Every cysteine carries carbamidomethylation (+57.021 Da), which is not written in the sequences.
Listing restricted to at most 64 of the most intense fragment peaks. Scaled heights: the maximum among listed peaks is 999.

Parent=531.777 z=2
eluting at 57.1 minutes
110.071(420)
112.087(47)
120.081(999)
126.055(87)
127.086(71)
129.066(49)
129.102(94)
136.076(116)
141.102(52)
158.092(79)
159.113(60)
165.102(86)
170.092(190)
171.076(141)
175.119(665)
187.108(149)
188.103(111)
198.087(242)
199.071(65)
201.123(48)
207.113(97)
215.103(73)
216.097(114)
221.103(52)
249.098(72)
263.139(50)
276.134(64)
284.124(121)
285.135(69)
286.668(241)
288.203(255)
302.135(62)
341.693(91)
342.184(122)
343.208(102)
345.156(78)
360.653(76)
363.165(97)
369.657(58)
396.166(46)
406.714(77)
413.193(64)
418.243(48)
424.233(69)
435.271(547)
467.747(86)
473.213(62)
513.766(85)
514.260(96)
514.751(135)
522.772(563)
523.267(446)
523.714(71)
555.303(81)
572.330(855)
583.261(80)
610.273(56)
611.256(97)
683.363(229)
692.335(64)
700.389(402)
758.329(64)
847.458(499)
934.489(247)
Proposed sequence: QSFQHFLR - confident
Modifications: none; Monoisotopic mass: 1061.5407 Da; Share of listed intensity explained: 75%; Cleavages seen: 7 of 7; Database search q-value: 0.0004; Protein's organism: Bos taurus; Neutral mass: 1061.539 Da
Marked peaks: 175.119 y1, 288.203 y2, 435.271 y3, 572.330 y4, 286.668 y4++, 700.389 y5, 847.458 y6, 424.233 y6++, 934.489 y7, 467.747 y7++, 216.097 b2, 363.165 b3, 158.092 y1-NH3, 418.243 y3-NH3, 555.303 y4-NH3, 683.363 y5-NH3, 342.184 y5-NH3++, 198.087 b2-H2O, 199.071 b2-NH3, 345.156 b3-H2O, 473.213 b4-H2O, 610.273 b5-H2O, 611.256 b5-NH3, 758.329 b6-NH3, 188.103 a2, 522.772 precursor-H2O++, 523.267 precursor-NH3++, 276.134 FQ internal, 285.135 HF internal, 413.193 FQH internal, 110.071 immonium H, 112.087 immonium R-NH3, 120.081 immonium F

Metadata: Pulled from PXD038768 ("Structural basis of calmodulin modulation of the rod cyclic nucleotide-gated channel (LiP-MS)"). The origin of the sample is Bos taurus. Conditions of this sample: material: rod outer segment membranes. Enzyme used for proteolysis: trypsin. Fragmentation was carried out by HCD, with Orbitrap Exploris 480 as the instrument.